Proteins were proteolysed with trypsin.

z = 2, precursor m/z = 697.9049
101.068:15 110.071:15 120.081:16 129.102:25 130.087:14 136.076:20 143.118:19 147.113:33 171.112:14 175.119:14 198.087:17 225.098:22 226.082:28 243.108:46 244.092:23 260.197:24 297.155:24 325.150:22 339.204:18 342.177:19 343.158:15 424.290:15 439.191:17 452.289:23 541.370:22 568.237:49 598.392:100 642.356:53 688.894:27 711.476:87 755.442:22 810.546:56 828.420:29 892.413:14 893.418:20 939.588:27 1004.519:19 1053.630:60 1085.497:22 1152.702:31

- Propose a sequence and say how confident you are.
  QNVNEVIGPALIK
Posterior probability: 99%

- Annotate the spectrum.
  - 147.113: y1+
- 260.197: y2+
- 541.370: y5+
- 598.392: y6+
- 711.476: y7+
- 810.546: y8+
- 939.588: y9+
- 1053.630: y10+
- 1152.702: y11+
- 243.108: b2+
- 342.177: b3+
- 129.102: y1-H2O+
- 130.087: y1-NH3+
- 225.098: b2-H2O+
- 226.082: b2-NH3+
- 325.150: b3-NH3+
- 439.191: b4-NH3+
- 568.237: b5-NH3+
- 1004.519: b10-H2O+
- 688.894: precursor-H2O++
- 143.118: internal IG-CO
- 171.112: internal IG
- 244.092: internal NE
- 339.204: internal IGPA
- 343.158: internal VNE

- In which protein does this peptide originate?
  Enolase (SMACR_00379, A0A8S8ZQ61), residues 67 to 79.

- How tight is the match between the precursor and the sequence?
  The computed m/z is 697.9037; the error is therefore +1.7 ppm.

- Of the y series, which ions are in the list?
  y1, y2, y5, y6, y7, y8, y9, y10 and y11.

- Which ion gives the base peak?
  The ion y6+ gives the peak at m/z 598.392; it corresponds to the last 6 residues (GPALIK), charge 1+.